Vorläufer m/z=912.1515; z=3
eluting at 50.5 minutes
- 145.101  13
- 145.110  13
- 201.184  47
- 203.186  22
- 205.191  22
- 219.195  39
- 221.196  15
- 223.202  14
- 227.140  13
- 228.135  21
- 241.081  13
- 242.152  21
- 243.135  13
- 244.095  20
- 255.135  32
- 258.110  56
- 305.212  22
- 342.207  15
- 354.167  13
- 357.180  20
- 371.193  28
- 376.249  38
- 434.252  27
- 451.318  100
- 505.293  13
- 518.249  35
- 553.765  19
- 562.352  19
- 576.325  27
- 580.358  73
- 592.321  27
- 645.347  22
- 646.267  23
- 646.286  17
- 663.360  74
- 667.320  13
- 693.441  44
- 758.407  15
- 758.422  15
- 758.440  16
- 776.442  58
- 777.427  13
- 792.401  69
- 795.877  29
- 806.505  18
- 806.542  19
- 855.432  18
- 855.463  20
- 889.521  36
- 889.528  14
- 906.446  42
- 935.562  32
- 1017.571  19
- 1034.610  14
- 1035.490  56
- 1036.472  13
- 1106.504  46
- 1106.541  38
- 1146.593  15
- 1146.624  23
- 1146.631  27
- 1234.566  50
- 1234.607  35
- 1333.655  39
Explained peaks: 451.318 (y1) | 580.358 (y2) | 855.463 (y5) | 434.252 (b1) | 505.293 (b2) | 576.325 (b3) | 663.360 (b4) | 776.442 (b5) | 889.528 (b6) | 1017.571 (b7) | 1146.631 (b8) | 562.352 (y2-H2O) | 645.347 (b4-H2O) | 758.440 (b5-H2O) | 371.193 (LQE internal) | 305.212 (cleaved tag)
Sequences that fit:
#1 [iTRAQ8plex]-EAASILQELQVETYGSMEK[iTRAQ8plex], very strong
Matched intensity: 31% | Source protein: PCI domain-containing protein (PSMD12, A0ABI8A307) | Position in protein: 243-261 | Organism: Felis catus

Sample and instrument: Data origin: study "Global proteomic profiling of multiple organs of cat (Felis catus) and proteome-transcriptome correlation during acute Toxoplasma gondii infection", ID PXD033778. Organism(s): Felis catus. Sample details: time: 7 days post-infection. The digest was prepared with trypsin. Measured on TripleTOF 5600.